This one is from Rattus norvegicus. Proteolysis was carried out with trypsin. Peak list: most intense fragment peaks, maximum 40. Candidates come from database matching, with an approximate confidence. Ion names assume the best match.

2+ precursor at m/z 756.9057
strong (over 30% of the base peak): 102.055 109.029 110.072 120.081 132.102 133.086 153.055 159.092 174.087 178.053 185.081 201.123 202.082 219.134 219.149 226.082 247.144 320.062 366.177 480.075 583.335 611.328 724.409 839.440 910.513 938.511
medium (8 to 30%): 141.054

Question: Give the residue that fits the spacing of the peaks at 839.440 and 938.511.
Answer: Subtraction gives 99.071, which matches the residue mass of valine (V) (99.068).

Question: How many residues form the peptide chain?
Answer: Residue count: 13.

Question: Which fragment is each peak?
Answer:
132.102  y1
219.134  y2
247.144  b2
611.328  b5
724.409  b6
839.440  b7
938.511  b8
201.123  y2-18
219.149  a2
583.335  a5
910.513  a8
174.087  internal-NS-28
202.082  internal-NS
366.177  internal-HID
102.055  imm. E
110.072  imm. H
120.081  imm. F

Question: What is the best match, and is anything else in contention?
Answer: VFVQHIDVLENSL
Conf.: 99%

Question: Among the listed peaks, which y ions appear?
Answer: y1 and y2.